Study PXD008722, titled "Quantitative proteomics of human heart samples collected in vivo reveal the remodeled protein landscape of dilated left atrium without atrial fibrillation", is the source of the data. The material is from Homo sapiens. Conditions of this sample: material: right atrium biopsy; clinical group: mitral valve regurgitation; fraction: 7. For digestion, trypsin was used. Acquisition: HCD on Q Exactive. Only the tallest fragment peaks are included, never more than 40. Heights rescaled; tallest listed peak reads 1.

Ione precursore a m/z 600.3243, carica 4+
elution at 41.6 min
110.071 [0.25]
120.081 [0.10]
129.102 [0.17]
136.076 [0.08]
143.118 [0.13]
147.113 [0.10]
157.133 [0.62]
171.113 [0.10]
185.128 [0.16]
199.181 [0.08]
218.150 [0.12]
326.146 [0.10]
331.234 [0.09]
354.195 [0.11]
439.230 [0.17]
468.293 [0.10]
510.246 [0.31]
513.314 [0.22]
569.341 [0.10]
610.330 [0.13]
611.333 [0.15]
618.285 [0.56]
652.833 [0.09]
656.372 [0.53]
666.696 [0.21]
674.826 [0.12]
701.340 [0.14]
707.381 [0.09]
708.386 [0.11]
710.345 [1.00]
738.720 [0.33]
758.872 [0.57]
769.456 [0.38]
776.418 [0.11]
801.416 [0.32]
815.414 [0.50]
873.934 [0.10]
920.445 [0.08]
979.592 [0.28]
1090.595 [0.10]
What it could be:
- ALTDYRAELRDDPIISTHLAK (very high)
Theoretical neutral mass: 2397.2652 Da
Error: +1.2 ppm
Explained intensity: 70%
Cleavages seen: 14 of 20
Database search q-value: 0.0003
Protein: 26S proteasome non-ATPase regulatory subunit 11 (PSMD11, O00231)
Protein positions: 305-325
Taxon: Homo sapiens
Precursor neutral mass: 2397.268 Da
Fragment ions: 110.071 is immonium H; 129.102 is y1-18; 136.076 is immonium Y; 147.113 is y1; 157.133 is a2; 185.128 is b2; 218.150 is y2; 326.146 is int STH; 331.234 is y3; 439.230 is int ISTH; 468.293 is y4; 569.341 is y5; 652.833 is b11(2+); 656.372 is y6; 666.696 is y17(3+); 701.340 is b12-18(2+); 710.345 is b12(2+); 738.720 is y19(3+); 758.872 is b13(2+); 769.456 is y7; 776.418 is y20(3+); 815.414 is b14(2+); 920.445 is b8; 979.592 is y9